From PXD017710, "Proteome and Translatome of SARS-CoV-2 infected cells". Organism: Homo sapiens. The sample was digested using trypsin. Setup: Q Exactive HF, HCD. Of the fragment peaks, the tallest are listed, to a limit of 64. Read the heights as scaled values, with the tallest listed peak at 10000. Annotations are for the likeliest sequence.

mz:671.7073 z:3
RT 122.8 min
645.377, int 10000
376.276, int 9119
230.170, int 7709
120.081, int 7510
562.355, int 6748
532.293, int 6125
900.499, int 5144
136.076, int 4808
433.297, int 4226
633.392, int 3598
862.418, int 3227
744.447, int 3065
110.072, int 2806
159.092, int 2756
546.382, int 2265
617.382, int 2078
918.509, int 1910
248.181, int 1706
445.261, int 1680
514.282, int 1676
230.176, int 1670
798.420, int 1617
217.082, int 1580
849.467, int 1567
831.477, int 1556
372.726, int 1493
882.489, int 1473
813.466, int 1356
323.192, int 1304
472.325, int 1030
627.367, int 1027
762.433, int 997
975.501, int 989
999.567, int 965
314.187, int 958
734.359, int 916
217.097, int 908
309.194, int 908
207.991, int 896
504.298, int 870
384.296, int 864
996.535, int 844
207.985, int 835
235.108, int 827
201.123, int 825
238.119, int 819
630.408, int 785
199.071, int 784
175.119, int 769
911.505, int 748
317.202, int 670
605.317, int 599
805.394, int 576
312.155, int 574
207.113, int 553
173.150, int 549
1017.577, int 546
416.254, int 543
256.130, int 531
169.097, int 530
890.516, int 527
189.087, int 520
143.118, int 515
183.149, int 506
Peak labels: y1 at 376.276 | y2 at 562.355 | y3 at 633.392 | y4 at 762.433 | y5 at 849.467 | y6 at 996.535 | b1 at 317.202 | b2 at 445.261 | b3 at 532.293 | b4 at 645.377 | b5 at 744.447 | b6 at 831.477 | b7 at 918.509 | b8 at 1017.577 | b3-18 at 514.282 | b4-18 at 627.367 | b6-18 at 813.466 | b7-18 at 900.499 | b8-18 at 999.567 | a3 at 504.298 | a4 at 617.382 | a7 at 890.516 | internal SE-28 at 189.087 | internal SE-18 at 199.071 | internal SI at 201.123 | internal FS-28 at 207.113 | internal SE at 217.082 | internal FS-18 at 217.097 | internal FS at 235.108 | imm F at 120.081 | imm W at 159.092 | intact tag at 230.170
ID: [TMT6plex]-SQSIVSSVFSEAWK[TMT6plex]
Chance of being right: 99%
Mods: a TMT 6/10/11-plex tag on the N-terminus and a TMT 6/10/11-plex tag on K14
Theoretical neutral mass: 2012.0984 Da
Error: +0.8 ppm
Matched intensity: 67%
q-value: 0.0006
Protein's organism: Homo sapiens
Observed mass: 2012.100 Da